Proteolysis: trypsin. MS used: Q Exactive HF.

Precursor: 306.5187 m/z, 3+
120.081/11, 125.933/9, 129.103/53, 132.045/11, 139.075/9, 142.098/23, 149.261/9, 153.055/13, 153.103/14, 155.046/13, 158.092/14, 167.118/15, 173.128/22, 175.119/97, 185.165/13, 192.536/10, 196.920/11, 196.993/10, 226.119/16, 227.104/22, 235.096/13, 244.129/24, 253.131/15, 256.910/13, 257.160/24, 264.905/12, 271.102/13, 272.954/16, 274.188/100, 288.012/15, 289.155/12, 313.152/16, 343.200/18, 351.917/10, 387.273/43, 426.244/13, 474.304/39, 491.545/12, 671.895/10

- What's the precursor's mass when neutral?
  916.534 Da, the result of (m/z minus 1.00728) times 3.

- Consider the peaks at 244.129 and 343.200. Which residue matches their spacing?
  The spacing of 99.071 matches valine (V), whose residue mass is 99.068.

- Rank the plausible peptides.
    KDVTSLVR | 0.99

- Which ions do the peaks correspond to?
  175.12 -> y1, 274.19 -> y2, 387.27 -> y3, 474.30 -> y4, 244.13 -> b2, 343.20 -> b3, 158.09 -> y1-17, 257.16 -> y2-17, 226.12 -> b2-18, 227.10 -> b2-17

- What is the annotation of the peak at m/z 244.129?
  The peak at m/z 244.129 comes from b2, that is, the first 2 residues (KD), charge 1+.

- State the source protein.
  Laminarinase eglC (CNMCM8927_001926, A0AAN5YGY0, Aspergillus lentulus), residues 51 to 58; the same sequence is also encoded elsewhere (other genes: 2).

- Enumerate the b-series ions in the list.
  b2 and b3.